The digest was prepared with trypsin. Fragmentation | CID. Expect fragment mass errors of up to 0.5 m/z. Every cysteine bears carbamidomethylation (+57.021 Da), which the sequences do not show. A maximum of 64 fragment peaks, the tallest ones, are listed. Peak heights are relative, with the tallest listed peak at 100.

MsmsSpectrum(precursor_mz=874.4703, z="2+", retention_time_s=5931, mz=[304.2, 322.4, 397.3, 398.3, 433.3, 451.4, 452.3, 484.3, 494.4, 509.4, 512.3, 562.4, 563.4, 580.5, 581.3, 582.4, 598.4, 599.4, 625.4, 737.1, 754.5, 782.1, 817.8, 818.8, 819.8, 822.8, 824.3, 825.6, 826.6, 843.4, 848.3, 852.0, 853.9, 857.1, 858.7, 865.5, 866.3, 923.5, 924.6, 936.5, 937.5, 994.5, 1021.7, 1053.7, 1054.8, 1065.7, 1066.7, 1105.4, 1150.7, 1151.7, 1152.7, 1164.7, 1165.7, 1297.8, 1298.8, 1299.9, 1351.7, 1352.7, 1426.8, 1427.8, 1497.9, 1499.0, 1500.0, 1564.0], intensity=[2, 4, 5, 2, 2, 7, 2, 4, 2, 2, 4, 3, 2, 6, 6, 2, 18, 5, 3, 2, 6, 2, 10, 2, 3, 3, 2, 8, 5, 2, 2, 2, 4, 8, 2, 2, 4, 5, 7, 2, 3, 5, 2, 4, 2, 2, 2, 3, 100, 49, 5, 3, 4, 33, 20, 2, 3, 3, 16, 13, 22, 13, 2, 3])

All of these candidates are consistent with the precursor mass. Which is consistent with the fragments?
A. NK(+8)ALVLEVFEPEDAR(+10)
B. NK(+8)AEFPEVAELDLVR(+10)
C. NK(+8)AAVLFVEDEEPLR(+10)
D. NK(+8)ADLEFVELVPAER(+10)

Final answer: B, NK(+8)AEFPEVAELDLVR(+10). Matched b and y fragment ions: 7 for A, 22 for B, 7 for C and 10 for D.

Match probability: 99%
Fragment assignments:
y10 1150.7
y10 isotope 1151.7
y11 1297.8
y13 1497.9
y11 isotope 1298.8
b5 598.4
y12 1426.8
y13 isotope 1499.0
y12 isotope 1427.8
y14^2 817.8
y7 825.6
y8 924.6
b4 451.4
y6 754.5
b5-H2O 580.5
b5 isotope 599.4
b8 923.5
y3 397.3
b9 994.5
y7 isotope 826.6
y9 1053.7
y4 512.3
b3 322.4
b12 1351.7
b12 isotope 1352.7
b14 1564.0
b10^2 562.4
y5 625.4
b4 isotope 452.3
b3-H2O 304.2
b4-H2O 433.3
y4-H2O 494.4
y9 isotope 1054.8